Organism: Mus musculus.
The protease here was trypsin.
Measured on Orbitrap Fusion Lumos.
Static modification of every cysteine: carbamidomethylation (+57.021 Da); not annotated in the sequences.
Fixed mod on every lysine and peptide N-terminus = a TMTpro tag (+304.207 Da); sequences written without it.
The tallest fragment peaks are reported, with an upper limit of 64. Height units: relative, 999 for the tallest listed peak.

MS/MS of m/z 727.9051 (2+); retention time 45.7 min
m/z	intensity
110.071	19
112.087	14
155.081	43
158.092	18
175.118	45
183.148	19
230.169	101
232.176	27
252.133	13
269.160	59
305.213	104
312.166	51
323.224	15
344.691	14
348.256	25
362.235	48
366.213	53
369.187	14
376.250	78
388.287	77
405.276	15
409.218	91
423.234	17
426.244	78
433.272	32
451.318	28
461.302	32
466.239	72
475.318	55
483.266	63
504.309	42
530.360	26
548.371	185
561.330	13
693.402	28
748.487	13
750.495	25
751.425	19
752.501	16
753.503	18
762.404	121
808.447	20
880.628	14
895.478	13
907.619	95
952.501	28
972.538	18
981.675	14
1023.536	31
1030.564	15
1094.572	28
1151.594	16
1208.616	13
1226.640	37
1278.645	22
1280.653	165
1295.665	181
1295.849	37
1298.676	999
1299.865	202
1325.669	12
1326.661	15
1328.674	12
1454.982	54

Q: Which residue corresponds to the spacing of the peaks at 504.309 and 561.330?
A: The difference is 57.021, which corresponds to glycine (G), residue mass 57.021.

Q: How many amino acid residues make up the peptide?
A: Length: 14 residues.

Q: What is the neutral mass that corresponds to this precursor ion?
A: 1453.796 Da, i.e. (m/z − 1.00728) × 2.

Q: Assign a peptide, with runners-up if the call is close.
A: GAAGSGGPIGPPGR
Confidence in the match: 0.99

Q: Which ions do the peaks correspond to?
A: 762.404 -> b7; 305.213 -> tag ion; 409.218 -> y4-NH3; 426.244 -> y4; 466.239 -> y5-NH3; 483.266 -> y5; 312.166 -> y3-NH3; 362.235 -> b1; 175.118 -> y1; 504.309 -> b3; 433.272 -> b2; 693.402 -> y7; 972.538 -> b9; 158.092 -> y1-NH3; 405.276 -> a2; 112.087 -> R-NH3 immonium; 561.330 -> b4